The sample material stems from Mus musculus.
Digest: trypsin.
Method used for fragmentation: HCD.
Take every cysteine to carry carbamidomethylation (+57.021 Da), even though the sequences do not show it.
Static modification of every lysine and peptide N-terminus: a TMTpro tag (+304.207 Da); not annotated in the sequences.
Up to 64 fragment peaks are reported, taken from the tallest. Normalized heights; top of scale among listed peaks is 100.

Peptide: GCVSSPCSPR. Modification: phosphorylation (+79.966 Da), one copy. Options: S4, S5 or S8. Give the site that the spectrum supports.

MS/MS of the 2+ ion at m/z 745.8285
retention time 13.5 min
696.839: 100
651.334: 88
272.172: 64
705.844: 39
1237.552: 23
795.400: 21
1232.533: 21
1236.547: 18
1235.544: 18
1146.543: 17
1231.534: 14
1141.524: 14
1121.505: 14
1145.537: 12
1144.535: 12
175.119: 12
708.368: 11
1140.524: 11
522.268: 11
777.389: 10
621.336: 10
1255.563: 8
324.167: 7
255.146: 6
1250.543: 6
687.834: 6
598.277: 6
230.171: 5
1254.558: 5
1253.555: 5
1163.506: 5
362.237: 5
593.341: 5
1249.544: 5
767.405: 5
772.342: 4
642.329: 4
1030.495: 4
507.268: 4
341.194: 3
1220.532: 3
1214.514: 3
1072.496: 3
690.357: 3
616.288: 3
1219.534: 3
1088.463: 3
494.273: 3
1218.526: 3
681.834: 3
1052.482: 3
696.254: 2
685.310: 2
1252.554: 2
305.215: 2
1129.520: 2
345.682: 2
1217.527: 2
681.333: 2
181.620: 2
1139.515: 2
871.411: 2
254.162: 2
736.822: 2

The ions y5 at 696.254, b5 at 795.400 and b7 at 1052.482 fit S8 and not S5. Ion(s) b4 at 708.368, b5 at 795.400 and b7 at 1052.482: match for S8, no match for S4. Result: site S8, GCVSSPCS(+79.97)PR.

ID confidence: very high
Ions assigned:
- 175.12: y1
- 272.17: y2
- 696.25: y5
- 362.24: b1
- 522.27: b2
- 621.34: b3
- 708.37: b4
- 795.40: b5
- 1052.48: b7
- 254.16: y2-H2O
- 255.15: y2-NH3
- 341.19: y3-H3PO4
- 598.28: y5-H3PO4
- 685.31: y6-H3PO4
- 772.34: y7-H3PO4
- 871.41: y8-H3PO4
- 690.36: b4-H2O
- 777.39: b5-H2O
- 1121.51: b8-H3PO4
- 494.27: a2
- 593.34: a3
- 767.41: a5
- 696.84: prec-H3PO4++
- 736.82: prec-H2O++
- 305.22: tag ion